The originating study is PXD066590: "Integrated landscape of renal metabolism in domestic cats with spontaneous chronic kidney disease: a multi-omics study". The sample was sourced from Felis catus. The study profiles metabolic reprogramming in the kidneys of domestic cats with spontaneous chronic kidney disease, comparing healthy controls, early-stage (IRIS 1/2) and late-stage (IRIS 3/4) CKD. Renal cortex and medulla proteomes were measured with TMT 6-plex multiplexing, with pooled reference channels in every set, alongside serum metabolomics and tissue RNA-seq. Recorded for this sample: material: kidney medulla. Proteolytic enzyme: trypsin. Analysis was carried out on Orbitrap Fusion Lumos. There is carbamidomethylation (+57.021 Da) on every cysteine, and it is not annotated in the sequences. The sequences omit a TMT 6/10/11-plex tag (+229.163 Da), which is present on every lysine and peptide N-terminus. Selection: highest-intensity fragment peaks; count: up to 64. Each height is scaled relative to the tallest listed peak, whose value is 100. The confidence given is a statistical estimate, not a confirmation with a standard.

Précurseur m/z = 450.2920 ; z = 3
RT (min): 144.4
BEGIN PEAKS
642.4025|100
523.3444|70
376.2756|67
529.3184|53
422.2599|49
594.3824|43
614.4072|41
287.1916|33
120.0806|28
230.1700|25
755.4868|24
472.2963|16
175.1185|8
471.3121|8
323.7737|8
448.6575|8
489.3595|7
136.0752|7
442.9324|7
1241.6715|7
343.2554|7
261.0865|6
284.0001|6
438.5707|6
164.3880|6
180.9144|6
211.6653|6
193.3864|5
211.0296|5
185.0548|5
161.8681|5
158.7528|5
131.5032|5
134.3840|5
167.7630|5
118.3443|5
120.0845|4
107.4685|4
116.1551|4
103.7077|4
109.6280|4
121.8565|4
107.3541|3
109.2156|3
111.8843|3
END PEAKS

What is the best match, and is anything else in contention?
{"LEGLLAFK": "99%"}

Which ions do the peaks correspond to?
376.2756 [y1], 523.3444 [y2], 594.3824 [y3], 343.2554 [b1], 472.2963 [b2], 529.3184 [b3], 642.4025 [b4], 755.4868 [b5], 614.4072 [a4], 120.0806 [immonium F], 230.1700 [whole tag]

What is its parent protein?
AU RNA binding methylglutaconyl-CoA hydratase (AUH, A0ABI7WX74), residues 322 to 329.

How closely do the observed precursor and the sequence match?
The theoretical m/z is 450.2917, which gives an error of +0.7 ppm.

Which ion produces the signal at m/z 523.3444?
m/z: 523.3444 | Ion: y2 | Description: the last 2 residues (FK), charge 1+